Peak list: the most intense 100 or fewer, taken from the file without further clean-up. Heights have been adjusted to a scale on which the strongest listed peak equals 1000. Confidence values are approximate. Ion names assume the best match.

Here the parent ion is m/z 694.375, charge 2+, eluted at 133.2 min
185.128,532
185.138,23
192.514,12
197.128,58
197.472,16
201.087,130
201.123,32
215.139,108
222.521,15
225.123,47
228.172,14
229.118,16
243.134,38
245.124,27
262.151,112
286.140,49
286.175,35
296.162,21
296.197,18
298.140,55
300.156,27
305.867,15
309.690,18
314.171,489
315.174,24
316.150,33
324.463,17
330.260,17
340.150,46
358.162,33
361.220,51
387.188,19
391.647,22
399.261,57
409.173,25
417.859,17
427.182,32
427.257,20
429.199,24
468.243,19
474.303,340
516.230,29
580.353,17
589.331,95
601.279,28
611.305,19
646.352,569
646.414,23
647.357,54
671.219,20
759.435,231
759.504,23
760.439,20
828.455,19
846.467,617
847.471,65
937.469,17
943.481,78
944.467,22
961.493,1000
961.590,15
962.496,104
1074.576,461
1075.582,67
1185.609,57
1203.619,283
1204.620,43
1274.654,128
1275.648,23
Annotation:
- 262.151: y2 +SR
- 361.220: y3 +V
- 474.303: y4 +L
- 589.331: y5 +D
- 646.352: y6 +G
- 759.435: y7 +L
- 846.467: y8 +S
- 961.493: y9 +D
- 1074.576: y10 +I
- 1203.619: y11 +E
- 1274.654: y12 +A
- 185.128: b2 +LA
- 314.171: b3 +E
- 427.257: b4 +I
- 245.124: y2-NH3
- 828.455: y8-H2O
- 943.481: y9-H2O
- 944.467: y9-NH3
- 1185.609: y11-H2O
- 296.162: b3-H2O
- 611.305: b6-H2O
- 286.175: a3
- 399.261: a4
- 201.087: int. AE
- 201.123: int. SL
- 215.139: int. EI-CO
- 225.123: int. EI-H2O
- 229.118: int. ID
- 243.134: int. EI
- 286.140: int. LGD
- 298.140: int. IDS-H2O
- 316.150: int. IDS
- 340.150: int. EID-H2O
- 358.162: int. EID
- 429.199: int. AEID
- 315.174: b3 iso1
- 647.357: y6 iso1
- 760.439: y7 iso1
- 847.471: y8 iso1
- 962.496: y9 iso1
- 1075.582: y10 iso1
- 1204.620: y11 iso1
- 1275.648: y12 iso1
Rank 1: LAEIDSLGDLVSR (99%)
PTMs: none; Elemental formula: C59H102N16O22; Backbone bonds with an ion: 11 of 12; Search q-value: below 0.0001; Protein match: DNA-directed RNA polymerase subunit alpha (rpoA, Q8KAJ8); Species: Chlorobaculum tepidum; Precursor neutral mass: 1386.735 Da; Residues the ladder does not order: S12-R13

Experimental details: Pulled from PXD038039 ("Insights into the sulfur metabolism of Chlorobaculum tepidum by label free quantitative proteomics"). Organism of origin: Chlorobaculum tepidum TLS. Experimental condition: material: whole cell lysate; time: 20 hours post incubation. Peptides were generated by digestion with trypsin. Dissociation method: HCD.